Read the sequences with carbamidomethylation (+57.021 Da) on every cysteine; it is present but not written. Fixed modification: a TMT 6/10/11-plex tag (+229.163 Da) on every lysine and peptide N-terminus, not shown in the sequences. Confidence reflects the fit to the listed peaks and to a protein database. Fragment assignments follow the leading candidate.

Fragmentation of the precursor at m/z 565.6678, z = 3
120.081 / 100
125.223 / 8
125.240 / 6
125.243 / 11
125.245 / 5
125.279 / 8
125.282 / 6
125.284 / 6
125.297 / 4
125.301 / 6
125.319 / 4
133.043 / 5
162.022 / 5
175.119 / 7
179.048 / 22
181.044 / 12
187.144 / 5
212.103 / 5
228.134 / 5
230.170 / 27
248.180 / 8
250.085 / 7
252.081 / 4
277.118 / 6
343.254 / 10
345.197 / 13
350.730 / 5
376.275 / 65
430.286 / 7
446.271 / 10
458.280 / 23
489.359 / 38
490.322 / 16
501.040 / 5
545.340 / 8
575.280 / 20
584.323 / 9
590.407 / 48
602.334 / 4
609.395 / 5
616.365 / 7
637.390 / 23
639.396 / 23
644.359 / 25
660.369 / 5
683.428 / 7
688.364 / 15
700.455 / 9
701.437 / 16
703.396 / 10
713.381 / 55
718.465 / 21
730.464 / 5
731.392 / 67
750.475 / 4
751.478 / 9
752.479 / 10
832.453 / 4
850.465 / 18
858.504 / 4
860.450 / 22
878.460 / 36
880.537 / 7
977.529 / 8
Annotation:
m/z 376.275: y1 +K
m/z 489.359: y2 +L
m/z 590.407: y3 +T
m/z 718.465: y4 +Q
m/z 345.197: b1 +D
m/z 458.280: b2 +L
m/z 644.359: b3 +W
m/z 731.392: b4 +S
m/z 878.460: b5 +F
m/z 977.529: b6 +V
m/z 700.455: y4-18
m/z 701.437: y4-17
m/z 350.730: y4-18^2
m/z 713.381: b4-18
m/z 860.450: b5-18
m/z 430.286: a2
m/z 616.365: a3
m/z 703.396: a4
m/z 850.465: a5
m/z 228.134: int VQ
m/z 120.081: imm. F
m/z 230.170: whole tag
Top candidate: DLWSFVQTLK
ID confidence: high
Next best: n/a
Calculated mass: 1693.9809 Da | Bonds covered: 9 of 9 | Precursor neutral mass: 1693.982 Da | Stretches of unproven order: none
Probable second peptide in the scan: CANIFEALVGTLR, 3+, precursor 564.98. Ions: y1 175.119, y4 446.271, y5 545.340, b3 575.280, b4 688.364, y8 858.504

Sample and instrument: Species: Gadus morhua. Experimental condition: material: liver. Enzyme: trypsin. The measurements used Q Exactive as the mass spectrometer and HCD for fragmentation.